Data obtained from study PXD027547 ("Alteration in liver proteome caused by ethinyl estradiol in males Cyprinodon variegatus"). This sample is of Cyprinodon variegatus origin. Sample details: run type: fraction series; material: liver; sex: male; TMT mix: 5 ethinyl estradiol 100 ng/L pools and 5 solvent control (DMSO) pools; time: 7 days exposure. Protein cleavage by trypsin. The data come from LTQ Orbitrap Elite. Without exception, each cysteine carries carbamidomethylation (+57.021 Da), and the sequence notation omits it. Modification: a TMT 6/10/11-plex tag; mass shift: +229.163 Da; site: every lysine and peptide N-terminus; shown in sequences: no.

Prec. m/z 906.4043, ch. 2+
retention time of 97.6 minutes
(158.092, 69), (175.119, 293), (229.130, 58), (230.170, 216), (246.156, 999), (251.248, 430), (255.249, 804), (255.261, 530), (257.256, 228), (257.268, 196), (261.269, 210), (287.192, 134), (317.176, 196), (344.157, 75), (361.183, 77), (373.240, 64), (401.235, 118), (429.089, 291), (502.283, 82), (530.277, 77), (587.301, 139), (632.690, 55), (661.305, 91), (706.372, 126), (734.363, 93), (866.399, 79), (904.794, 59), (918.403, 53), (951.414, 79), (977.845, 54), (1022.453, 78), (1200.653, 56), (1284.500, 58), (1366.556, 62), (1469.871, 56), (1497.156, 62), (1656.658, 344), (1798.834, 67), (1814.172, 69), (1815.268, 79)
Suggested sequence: GNEGFCGAENWDAR
Confidence: 0.99
Elemental formula: C73[13C]4H111N22[15N]O26S | Explained intensity: 42% | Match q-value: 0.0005 | Source protein: Cytosol aminopeptidase (A0A3Q2CQQ2) | Location: 101-114 | Residues the ladder does not order: N10-W11
Peak annotations: 158.09 -> y1-NH3, 175.12 -> y1, 229.13 -> y2-NH3, 230.17 -> tag ion, 246.16 -> y2, 287.19 -> b1, 344.16 -> y3-NH3, 361.18 -> y3, 373.24 -> a2, 401.24 -> b2, 502.28 -> a3, 530.28 -> b3, 587.30 -> b4, 661.31 -> y5, 706.37 -> a5, 734.36 -> b5, 918.40 -> y8, 951.41 -> b7, 1022.45 -> b8